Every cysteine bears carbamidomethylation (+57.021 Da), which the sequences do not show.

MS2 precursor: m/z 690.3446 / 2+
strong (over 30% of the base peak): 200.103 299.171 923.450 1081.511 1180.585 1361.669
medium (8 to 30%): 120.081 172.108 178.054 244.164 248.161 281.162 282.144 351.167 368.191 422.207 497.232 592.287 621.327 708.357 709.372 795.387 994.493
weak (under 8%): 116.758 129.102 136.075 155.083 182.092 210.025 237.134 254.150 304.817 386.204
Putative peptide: QAVSAGASSPEFTK
How sure: 0.99
Mods: none; Formula: C59H94N16O22; Calculated mass: 1378.6729 Da; Cleavages seen: 8 of 13; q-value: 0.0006; Organism: Homo sapiens; Precursor neutral mass: 1378.675 Da; Cleavage: one end was not made by the enzyme; Order taken from the database: Q1-A2, G6-A7, P10-F12, T13-K14
Peaks accounted for: y2+ (248.161), y5+ (621.327), y6+ (708.357), y7+ (795.387), y9+ (923.450), y10+ (994.493), y11+ (1081.511), y12+ (1180.585), b2+ (200.103), b3+ (299.171), b4+ (386.204), y1-H2O+ (129.102), b2-H2O+ (182.092), b3-H2O+ (281.162), b3-NH3+ (282.144), b4-H2O+ (368.191), b6-NH3+ (497.232), a2+ (172.108), immonium F (120.081)

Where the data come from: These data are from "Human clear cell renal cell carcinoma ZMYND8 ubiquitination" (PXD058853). Species sampled: Homo sapiens. Sample conditions: strain: HEK293T; material: cell lysate immunoprecipitate; genotype: overexpression of tagged ZMYND8, ubiquitin and SPOP. Proteolysis: trypsin. Spectra from LTQ Orbitrap Elite. Peaks come from MaxQuant's processed lists, in which most multiply charged fragments are given as 1+.